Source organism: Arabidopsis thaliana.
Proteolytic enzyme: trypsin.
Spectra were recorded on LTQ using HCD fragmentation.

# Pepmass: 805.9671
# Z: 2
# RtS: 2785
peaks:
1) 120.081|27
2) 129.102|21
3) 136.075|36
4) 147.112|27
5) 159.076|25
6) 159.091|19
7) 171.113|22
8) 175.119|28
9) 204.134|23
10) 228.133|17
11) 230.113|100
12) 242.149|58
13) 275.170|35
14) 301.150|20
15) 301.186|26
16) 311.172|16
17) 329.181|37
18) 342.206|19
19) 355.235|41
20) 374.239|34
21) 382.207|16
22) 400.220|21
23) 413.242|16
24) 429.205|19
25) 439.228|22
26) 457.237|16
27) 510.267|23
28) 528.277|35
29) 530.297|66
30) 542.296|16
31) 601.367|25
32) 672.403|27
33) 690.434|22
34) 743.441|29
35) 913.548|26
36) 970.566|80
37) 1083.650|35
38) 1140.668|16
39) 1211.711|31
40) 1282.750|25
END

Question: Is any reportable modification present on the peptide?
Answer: Modifications to report: none.

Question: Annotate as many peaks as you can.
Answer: 230.113 = b3+, 970.566 = y12+, 242.149 = int AAV, 329.181 = b4+, 275.170 = y3+, 528.277 = b7+, 1083.650 = y13+, 374.239 = y4+, 1211.711 = y15+, 743.441 = y9+, 672.403 = y8+, 147.112 = y1+, 301.186 = a4+, 913.548 = y11+, 159.076 = b2+, 1282.750 = y16+, 601.367 = y7+, 204.134 = y2+, 510.267 = b7-H2O+, 171.113 = int AV, 439.228 = b6-H2O+, 129.102 = y1-H2O+, 400.220 = b5+, 228.133 = int VAG, 311.172 = b4-H2O+, 382.207 = b5-H2O+, 457.237 = b6+

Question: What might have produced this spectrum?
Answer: {"SAAVAGALGGLAAGAVVAGK": "99%"}

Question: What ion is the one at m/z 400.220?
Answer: m/z 400.220 corresponds to b5+, i.e. the first 5 residues (SAAVA), charge 1+.

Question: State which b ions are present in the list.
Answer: b2, b3, b4, b5, b6 and b7.

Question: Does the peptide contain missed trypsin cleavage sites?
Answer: None present.

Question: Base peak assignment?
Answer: The m/z 230.113 peak is b3+, meaning the first 3 residues (SAA), charge 1+.